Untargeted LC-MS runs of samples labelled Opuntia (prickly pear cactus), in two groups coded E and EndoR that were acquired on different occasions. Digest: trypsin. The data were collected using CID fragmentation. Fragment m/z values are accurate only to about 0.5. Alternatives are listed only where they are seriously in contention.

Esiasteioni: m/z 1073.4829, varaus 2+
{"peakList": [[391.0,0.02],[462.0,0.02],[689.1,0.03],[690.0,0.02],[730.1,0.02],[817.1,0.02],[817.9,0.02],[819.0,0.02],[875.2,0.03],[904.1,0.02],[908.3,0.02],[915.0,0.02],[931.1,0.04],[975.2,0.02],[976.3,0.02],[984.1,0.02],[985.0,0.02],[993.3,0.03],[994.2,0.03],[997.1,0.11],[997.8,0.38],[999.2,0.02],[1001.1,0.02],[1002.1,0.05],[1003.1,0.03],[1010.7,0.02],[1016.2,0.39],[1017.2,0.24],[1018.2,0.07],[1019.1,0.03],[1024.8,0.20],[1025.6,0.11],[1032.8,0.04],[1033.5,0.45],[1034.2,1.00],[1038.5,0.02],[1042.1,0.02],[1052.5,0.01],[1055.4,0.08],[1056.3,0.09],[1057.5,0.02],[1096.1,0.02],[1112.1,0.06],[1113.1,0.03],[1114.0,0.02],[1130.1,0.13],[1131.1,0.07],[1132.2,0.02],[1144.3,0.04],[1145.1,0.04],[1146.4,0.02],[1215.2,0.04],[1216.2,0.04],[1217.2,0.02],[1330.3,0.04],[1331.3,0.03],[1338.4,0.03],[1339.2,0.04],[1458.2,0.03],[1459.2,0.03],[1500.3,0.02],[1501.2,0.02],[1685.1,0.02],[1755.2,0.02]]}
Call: SQDVEEQDAQPTENIASER
Confidence: 99%
Elemental formula: C85H136N26O39
Theoretical neutral mass: 2144.9458 Da
Backbone bonds with an ion: 5 of 18
Neutral mass: 2144.951 Da
What each peak is: y6 at 689.1, y9 at 1016.2, y10 at 1144.3, y11 at 1215.2, y12 at 1330.3, b8 at 931.1, b9 at 1002.1, b10 at 1130.1, b9-18 at 984.1, b10-18 at 1112.1, b9 isotope at 1003.1, y9 isotope at 1017.2, b10 isotope at 1131.1, y10 isotope at 1145.1, y11 isotope at 1216.2, y12 isotope at 1331.3